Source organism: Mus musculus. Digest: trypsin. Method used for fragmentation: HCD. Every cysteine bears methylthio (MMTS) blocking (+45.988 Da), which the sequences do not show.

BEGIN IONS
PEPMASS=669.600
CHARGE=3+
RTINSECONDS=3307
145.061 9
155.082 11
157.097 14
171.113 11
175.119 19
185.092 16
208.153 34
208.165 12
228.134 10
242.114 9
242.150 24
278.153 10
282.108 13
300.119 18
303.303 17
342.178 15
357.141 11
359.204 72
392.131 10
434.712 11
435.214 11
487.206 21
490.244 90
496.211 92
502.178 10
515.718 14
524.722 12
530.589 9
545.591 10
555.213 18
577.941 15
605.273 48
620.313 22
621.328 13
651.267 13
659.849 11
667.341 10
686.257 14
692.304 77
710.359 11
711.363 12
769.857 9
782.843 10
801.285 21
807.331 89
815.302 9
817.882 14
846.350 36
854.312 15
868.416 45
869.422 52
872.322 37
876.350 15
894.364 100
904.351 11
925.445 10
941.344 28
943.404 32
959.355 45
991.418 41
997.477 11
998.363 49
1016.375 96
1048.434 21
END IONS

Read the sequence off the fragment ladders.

A precursor at m/z 669.600 with charge 3+ means a neutral mass of 2005.778 Da.

y series, C-terminal residue first, counted from water plus a proton (19.018):
y1 175.119: +156.101 = R
y3 359.204: +184.085 = perhaps P + S (order unknown)
y4 490.244: +131.040 = M
y5 605.273: +115.029 = D
y6 692.304: +87.031 = S
y7 807.331: +115.027 = D
y8 894.364: +87.033 = S
y9 991.418: +97.054 = P
y10 1048.434: +57.016 = G
What is left from the last y ion to MH+: 958.35 = residues not identified by this step

b series, N-terminal end first, starting from the mass of a proton (1.007):
b2 145.061: +144.054 = perhaps G + S (order unknown)
b(n) 555.213: +410.152 = residues not identified by this step
b(n) 686.257: +131.044 = M
b(n) 801.285: +115.028 = D
b(n) 872.322: +71.037 = A
b(n) 959.355: +87.033 = S
b(n) 1016.375: +57.020 = G

That gives <gap 144.054><gap 410.152>MDASGPSDSDM<gap 184.085>R; these steps do not settle the rest.

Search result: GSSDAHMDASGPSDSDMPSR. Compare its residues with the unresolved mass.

The gap of 144.054 is GS, calculated 144.053.
The gap of 410.152 is SDAH, calculated 410.155.
The gap of 184.085 is PS, calculated 184.085.
Its calculated mass is 2005.774 Da, and the precursor gives 2005.778.

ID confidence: 99%
Peak labels: b2+ = 145.06; internal GP = 155.08; internal PS-CO = 157.10; y1+ = 175.12; internal PS = 185.09; internal SGP = 242.11; internal PSD-H2O = 282.11; internal PSD = 300.12; y3-NH3+ = 342.18; internal GPSD = 357.14; y3+ = 359.20; y9-H2O++ = 487.21; y4+ = 490.24; y9++ = 496.21; internal PSDSD = 502.18; y10-H2O++ = 515.72; y10++ = 524.72; b6+ = 555.21; y5+ = 605.27; b7+ = 686.26; y6+ = 692.30; b8+ = 801.29; y7+ = 807.33; b9-H2O+ = 854.31; b9+ = 872.32; y8-H2O+ = 876.35; y8+ = 894.36; b10-H2O+ = 941.34; b10+ = 959.36; y9+ = 991.42; b11-H2O+ = 998.36; b11+ = 1016.38; y10+ = 1048.43